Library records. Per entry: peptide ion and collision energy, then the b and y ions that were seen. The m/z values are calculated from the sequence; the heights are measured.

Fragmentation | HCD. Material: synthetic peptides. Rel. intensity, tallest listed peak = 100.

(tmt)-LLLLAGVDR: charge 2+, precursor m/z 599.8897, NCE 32
175.119 / 100 [y1]; 290.146 / 4 [y2]; 343.254 / 47 [b1]; 446.236 / 8 [y4]; 456.338 / 36 [b2]; 517.273 / 16 [y5]; 569.422 / 37 [b3]; 630.357 / 21 [y6]; 682.506 / 34 [b4]; 743.441 / 27 [y7]
753.544 / 24 [b5]; 810.565 / 34 [b6]; 856.525 / 53 [y8]; 909.633 / 19 [b7]; 1024.660 / 65 [b8]

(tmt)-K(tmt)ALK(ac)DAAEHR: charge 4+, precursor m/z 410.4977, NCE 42
156.593 / 10 [y2++]; 175.119 / 69 [y1]; 256.632 / 4 [y4++]; 294.218 / 23 [b1++]; 312.178 / 65 [y2]; 329.736 / 54 [b2++]; 386.278 / 48 [b3++]; 441.220 / 27 [y3]; 471.331 / 27 [b4++]; 512.258 / 30 [y4]
528.845 / 100 [b5++]; 564.363 / 4 [b6++]; 583.295 / 13 [y5]; 587.428 / 7 [b1]; 658.465 / 4 [b2]; 698.322 / 6 [y6]; 771.549 / 2 [b3]

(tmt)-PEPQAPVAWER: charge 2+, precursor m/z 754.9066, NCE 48
175.119 / 91 [y1]; 304.162 / 13 [y2]; 327.223 / 4 [b1]; 379.203 / 10 [y6++]; 456.266 / 100 [b2]; 490.241 / 11 [y3]; 553.318 / 17 [b3]; 561.278 / 8 [y4]; 681.377 / 52 [b4]; 752.414 / 43 [b5]
757.399 / 14 [y6]; 828.436 / 6 [y7]; 849.467 / 4 [b6]; 948.535 / 5 [b7]; 1053.548 / 25 [y9]

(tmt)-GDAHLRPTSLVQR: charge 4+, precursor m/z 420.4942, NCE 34
175.119 / 30 [y1]; 201.627 / 5 [y3++]; 258.169 / 2 [y4++]; 287.192 / 4 [b1]; 293.838 / 1 [b6+++]; 303.178 / 44 [y2]; 305.661 / 10 [b4++]; 326.189 / 1 [b7+++]; 359.872 / 3 [b8+++]; 388.882 / 5 [b9+++]
400.735 / 3 [y7++]; 402.219 / 90 [b2]; 402.907 / 45 [y10+++]; 426.586 / 23 [y11+++]; 440.254 / 8 [b6++]; 473.256 / 42 [b3]; 478.785 / 15 [y8++]; 515.330 / 15 [y4]; 535.327 / 100 [y9++]; 539.304 / 9 [b8++]
582.820 / 38 [b9++]; 602.362 / 10 [y5]; 603.857 / 15 [y10++]; 610.315 / 4 [b4]; 639.375 / 21 [y11++]; 688.896 / 2 [b11++]; 696.889 / 1 [y12++]; 703.410 / 3 [y6]; 723.399 / 2 [b5]; 800.462 / 13 [y7]

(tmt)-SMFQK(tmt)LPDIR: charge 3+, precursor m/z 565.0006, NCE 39
175.119 / 28 [y1]; 288.203 / 100 [y2]; 317.202 / 7 [b1]; 448.243 / 8 [b2]; 500.283 / 3 [y4]; 540.817 / 18 [b5++]; 595.311 / 7 [b3]; 597.359 / 9 [b6++]; 613.367 / 1 [y5]; 688.900 / 1 [y9++]
703.399 / 25 [b8++]; 723.370 / 8 [b4]; 759.941 / 1 [b9++]

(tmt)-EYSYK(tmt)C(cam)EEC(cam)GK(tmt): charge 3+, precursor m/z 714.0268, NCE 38
359.213 / 100 [b1]; 376.276 / 22 [y1]; 433.297 / 39 [y2]; 522.276 / 28 [b2]; 565.318 / 22 [b5++]; 593.328 / 39 [y3]; 609.308 / 22 [b3]; 645.334 / 11 [b6++]; 684.854 / 17 [y7++]; 709.855 / 22 [b7++]
722.370 / 28 [y4]; 766.386 / 11 [y8++]; 772.371 / 11 [b4]; 774.376 / 17 [b8++]; 809.902 / 22 [y9++]; 851.413 / 11 [y5]; 854.392 / 6 [b9++]; 891.434 / 33 [y10++]; 1011.444 / 22 [y6]

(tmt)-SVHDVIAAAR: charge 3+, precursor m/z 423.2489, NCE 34
175.119 / 18 [y1]; 246.156 / 1 [y2]; 277.168 / 29 [b3++]; 317.193 / 5 [y3]; 334.682 / 100 [b4++]; 384.216 / 15 [b5++]; 388.230 / 28 [y4]; 416.271 / 46 [b2]; 426.738 / 4 [y8++]; 440.758 / 2 [b6++]
476.277 / 2 [b7++]; 501.314 / 34 [y5]; 511.795 / 2 [b8++]; 553.330 / 2 [b3]; 600.383 / 20 [y6]; 668.357 / 4 [b4]; 715.410 / 20 [y7]

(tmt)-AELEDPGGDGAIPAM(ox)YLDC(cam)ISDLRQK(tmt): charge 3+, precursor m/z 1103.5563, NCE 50
301.207 / 36 [b1]; 376.276 / 14 [y1]; 387.263 / 11 [y4++]; 430.250 / 79 [b2]; 488.293 / 2 [y6++]; 504.334 / 15 [y2]; 543.334 / 28 [b3]; 660.435 / 2 [y3]; 672.377 / 31 [b4]; 773.519 / 28 [y4]
787.404 / 100 [b5]; 884.456 / 1 [b6]; 941.478 / 3 [b7]; 975.578 / 3 [y6]; 998.499 / 2 [b8]; 1088.662 / 1 [y7]; 1113.526 / 5 [b9]; 1170.548 / 5 [b10]; 1241.585 / 2 [b11]; 1248.693 / 4 [y8]
1363.720 / 1 [y9]

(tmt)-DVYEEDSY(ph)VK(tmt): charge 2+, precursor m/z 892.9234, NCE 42
345.197 / 100 [b1]; 376.276 / 38 [y1]; 444.266 / 35 [b2]; 475.344 / 12 [y2]; 607.329 / 18 [b3]; 718.374 / 2 [y3]; 736.371 / 13 [b4]; 805.406 / 7 [y4]; 865.414 / 5 [b5]; 920.433 / 2 [y5]
980.441 / 12 [b6]; 1049.475 / 3 [y6]; 1067.473 / 4 [b7]

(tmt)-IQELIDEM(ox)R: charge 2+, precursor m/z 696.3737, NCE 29
175.119 / 16 [y1]; 322.154 / 55 [y2]; 343.254 / 43 [b1]; 451.197 / 88 [y3]; 471.313 / 9 [b2]; 566.224 / 6 [y4]; 600.355 / 24 [b3]; 679.308 / 3 [y5]; 713.440 / 22 [b4]; 792.392 / 9 [y6]
826.524 / 24 [b5]; 921.435 / 6 [y7]; 941.551 / 100 [b6]; 1049.493 / 15 [y8]; 1070.593 / 59 [b7]; 1217.629 / 5 [b8]

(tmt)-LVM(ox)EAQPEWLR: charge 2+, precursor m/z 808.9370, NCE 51
175.119 / 87 [y1]; 288.203 / 14 [y2]; 343.254 / 100 [b1]; 442.323 / 52 [b2]; 474.282 / 26 [y3]; 589.358 / 4 [b3]; 603.325 / 1 [y4]; 700.378 / 14 [y5]; 718.401 / 5 [b4]; 789.438 / 1 [b5]
828.436 / 2 [y6]; 899.473 / 7 [y7]; 1028.516 / 2 [y8]

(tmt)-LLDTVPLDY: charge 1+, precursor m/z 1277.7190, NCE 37
297.108 / 1 [y2]; 343.254 / 24 [b1]; 456.338 / 13 [b2]; 507.245 / 2 [y4]; 571.365 / 100 [b3]; 672.413 / 56 [b4]; 771.481 / 10 [b5]